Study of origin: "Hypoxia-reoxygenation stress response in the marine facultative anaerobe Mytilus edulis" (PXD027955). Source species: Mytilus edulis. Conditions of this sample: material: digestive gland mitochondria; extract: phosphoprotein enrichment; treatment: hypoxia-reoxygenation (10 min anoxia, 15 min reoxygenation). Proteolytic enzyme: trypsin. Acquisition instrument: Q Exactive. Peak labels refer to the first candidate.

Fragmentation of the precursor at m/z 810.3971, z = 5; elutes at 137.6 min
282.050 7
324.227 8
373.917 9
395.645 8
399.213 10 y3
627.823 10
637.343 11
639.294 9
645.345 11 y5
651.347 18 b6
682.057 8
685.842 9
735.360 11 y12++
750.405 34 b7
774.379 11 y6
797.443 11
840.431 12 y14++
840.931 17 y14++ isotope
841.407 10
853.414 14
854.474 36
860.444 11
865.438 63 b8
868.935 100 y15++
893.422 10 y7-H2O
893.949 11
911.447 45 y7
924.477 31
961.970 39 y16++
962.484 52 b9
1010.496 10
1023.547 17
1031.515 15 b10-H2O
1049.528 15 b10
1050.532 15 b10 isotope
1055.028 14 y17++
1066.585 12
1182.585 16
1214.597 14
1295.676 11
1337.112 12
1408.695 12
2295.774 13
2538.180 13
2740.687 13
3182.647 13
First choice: DIATHLVDPSITLDGNYNWWGPLTDDKVHEFVHSR (0.90)
Modified residues: none
Chemical formula: C183H267N49O56
Precursor mass error: -1.5 ppm
Explained intensity: 58%
Cleavages seen: 14 of 34
Protein match: SRCR domain-containing protein (MEDL_37371, A0A8S3T0M2)
Order not fixed by the main ion series: D1-L6, I11-N18, P22-L23, T24-V28, F31-V32, H33-R35